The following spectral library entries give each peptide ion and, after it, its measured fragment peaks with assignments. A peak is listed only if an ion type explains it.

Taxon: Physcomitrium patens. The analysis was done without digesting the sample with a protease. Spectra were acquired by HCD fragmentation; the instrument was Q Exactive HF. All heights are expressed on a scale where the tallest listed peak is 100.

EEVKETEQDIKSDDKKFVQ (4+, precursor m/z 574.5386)
228.170,5 = int. VK
231.097,15 = a2
241.082,14 = b2-H2O
244.092,7 = int. QD
246.145,6 = y2
259.093,11 = b2
316.692,5 = y5-NH3 2+
325.205,21 = y5 2+
340.150,6 = b3-H2O
374.205,5 = y6-NH3 2+
382.719,71 = y6 2+
403.228,12 = y10 3+
403.562,14 = y10 3+ isotope
483.749,6 = y8 2+
484.255,7 = y12 3+
521.310,7 = y4
547.795,17 = y9 2+
570.036,88 = precursor-H2O 4+
570.288,100 = precursor-NH3 4+
597.289,12 = b5-H2O
604.338,18 = y10 2+
634.986,5 = b16 3+
646.664,15 = y16 3+
649.403,5 = y5
652.843,5 = y11-H2O 2+
653.342,7 = y11-NH3 2+
661.851,29 = y11 2+
662.349,33 = y11 2+ isotope
679.688,17 = y17 3+
698.335,19 = b6-H2O
716.873,5 = y12-H2O 2+
717.027,16 = b18 3+
717.366,31 = y12-NH3 2+
725.879,19 = y12 2+
757.354,34 = b13-H2O 2+
766.358,8 = b13 2+
766.861,9 = b13 2+ isotope
790.398,7 = y13 2+
814.870,6 = b14-H2O 2+
827.376,13 = b7-H2O
832.409,8 = y14-NH3 2+
845.391,5 = b7
905.447,10 = y15 2+
943.460,7 = b16-NH3 2+
966.487,13 = y8
1070.459,11 = b9-H2O
Est. probability: 99%

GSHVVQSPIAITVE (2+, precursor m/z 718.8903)
148.060,48 = y1
247.128,44 = y2
268.165,34 = int. AIT-H2O
286.176,10 = int. AIT
348.177,20 = y3
381.188,20 = b4
396.704,34 = b8 2+
453.246,29 = b9 2+
479.758,12 = b10-H2O 2+
480.256,32 = b5
488.765,80 = b10 2+
545.306,16 = b11 2+
586.825,54 = b12-H2O 2+
595.832,21 = b12 2+
608.316,26 = b6
677.336,15 = b7-H2O
695.348,44 = b7
905.485,63 = b9
976.522,100 = b10
1089.606,61 = b11
1172.644,39 = b12-H2O
1190.656,21 = b12
Est. probability: 99%

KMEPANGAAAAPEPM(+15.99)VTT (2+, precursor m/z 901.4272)
201.123,5 = int. VT
221.113,4 = y2
227.103,6 = int. EP
245.095,32 = int. PM(+15.99)
298.140,3 = int. EPA
344.164,26 = int. PM(+15.99)V
389.186,9 = b3
427.201,9 = b9-NH3 2+
445.212,17 = int. PM(+15.99)VT
471.191,13 = int. PEPM(+15.99)
500.272,8 = y5-CH4SO
506.748,3 = b11 2+
546.261,4 = y5-H2O
557.276,3 = b5
564.270,65 = y5
570.260,13 = int. PEPM(+15.99)V
671.310,13 = int. PEPM(+15.99)VT
726.367,4 = y7-CH4SO
728.339,3 = b7
741.839,8 = b15 2+
790.366,29 = y7
799.380,11 = b8
861.402,15 = y8
870.414,11 = b9
923.440,3 = b10-H2O
924.426,3 = b10-NH3
941.451,24 = b10
984.494,5 = a11
994.479,5 = b11-H2O
995.464,10 = b11-NH3
1012.489,84 = b11
1109.538,5 = b12
1210.591,5 = a13
1220.575,4 = b13-H2O
1221.564,7 = b13-NH3
1238.584,100 = b13
1245.573,4 = y13
1482.682,8 = b15
Est. probability: 99%